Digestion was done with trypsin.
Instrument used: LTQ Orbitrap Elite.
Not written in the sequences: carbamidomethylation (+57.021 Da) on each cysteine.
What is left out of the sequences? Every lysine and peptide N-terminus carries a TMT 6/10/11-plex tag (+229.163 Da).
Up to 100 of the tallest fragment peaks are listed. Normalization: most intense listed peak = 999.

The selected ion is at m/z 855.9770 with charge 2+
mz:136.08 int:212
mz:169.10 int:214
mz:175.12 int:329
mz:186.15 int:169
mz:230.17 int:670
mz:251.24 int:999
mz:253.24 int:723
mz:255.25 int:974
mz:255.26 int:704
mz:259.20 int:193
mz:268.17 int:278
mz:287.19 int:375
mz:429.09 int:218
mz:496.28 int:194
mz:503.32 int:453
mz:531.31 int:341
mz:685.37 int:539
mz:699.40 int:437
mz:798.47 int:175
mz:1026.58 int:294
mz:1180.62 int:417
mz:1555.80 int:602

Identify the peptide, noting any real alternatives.
GPFPAVLDLYAYR - high

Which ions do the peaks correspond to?
- 136.08: imm Y
- 175.12: y_1
- 230.17: whole tag
- 259.20: a_1
- 268.17: internal-PAV
- 287.19: b_1
- 496.28: internal-PAVLD
- 503.32: a_3
- 531.31: b_3
- 685.37: y_5
- 699.40: b_5
- 798.47: b_6
- 1026.58: b_8
- 1180.62: y_10